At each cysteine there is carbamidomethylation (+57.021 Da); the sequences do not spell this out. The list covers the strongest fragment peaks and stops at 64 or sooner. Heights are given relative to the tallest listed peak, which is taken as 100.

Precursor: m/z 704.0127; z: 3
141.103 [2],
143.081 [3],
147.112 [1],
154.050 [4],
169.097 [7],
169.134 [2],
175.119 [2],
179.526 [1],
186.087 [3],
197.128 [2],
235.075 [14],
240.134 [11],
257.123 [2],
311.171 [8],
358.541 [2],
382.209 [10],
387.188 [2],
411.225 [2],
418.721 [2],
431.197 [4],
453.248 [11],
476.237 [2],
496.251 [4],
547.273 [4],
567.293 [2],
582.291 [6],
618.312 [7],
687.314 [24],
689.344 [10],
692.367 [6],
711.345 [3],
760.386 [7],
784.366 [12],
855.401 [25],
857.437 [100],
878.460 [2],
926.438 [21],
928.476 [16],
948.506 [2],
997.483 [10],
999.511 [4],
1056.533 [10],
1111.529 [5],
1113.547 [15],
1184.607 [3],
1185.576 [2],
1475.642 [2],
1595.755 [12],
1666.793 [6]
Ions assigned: 857.437 y9, 855.401 b10, 687.314 b8, 926.438 b11, 928.476 y10, 1113.547 y13, 235.075 b2, 784.366 b9, 453.248 int(PVGGAA), 240.134 int(AAP), 1056.533 y12, 689.344 y7, 382.209 int(PVGGA), 997.483 b12, 311.171 int(PVGG), 618.312 y6, 760.386 y8, 169.097 int(AP), 1111.529 b14, 431.197 b4, 999.511 y11, 547.273 y5, 1184.607 y14, 186.087 int(GGA), 143.081 int(AA), 169.134 int(PV-CO), 476.237 y4, 197.128 int(PV), 141.103 int(AP-CO), 257.123 int(GGAA), 387.188 y3-H2O, 147.112 y1
Proposed peptide: SM(+15.99)PVGGAAPAAAGGAAPAAAAAEEK (secure, 99%)
Chemical formula: C88H144N26O32S | Error: +0.1 ppm | Explained intensity: 86% | Cleavages seen: 17 of 24 | Protein match: Large ribosomal subunit protein P2 (LOC113502816, A0A7E5WJL7) | Protein's organism: Trichoplusia ni | Precursor neutral mass: 2109.016 Da | Peptide ends: one end was not made by the enzyme | Stretches of unproven order: S1-M2, P3-V4, G5-A8, A22-E24

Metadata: Species in the dataset: Spodoptera frugiperda and Trichoplusia ni. Recorded for this sample: strain: High Five; material: cells; extract: tryptic peptides, high pH reversed-phase prefractionated; method: MaxQuant Andromeda peak list, HCD FTMS. Proteins were digested with trypsin. Processing: isotope clusters collapsed and converted to charge 1; other peaks left as measured.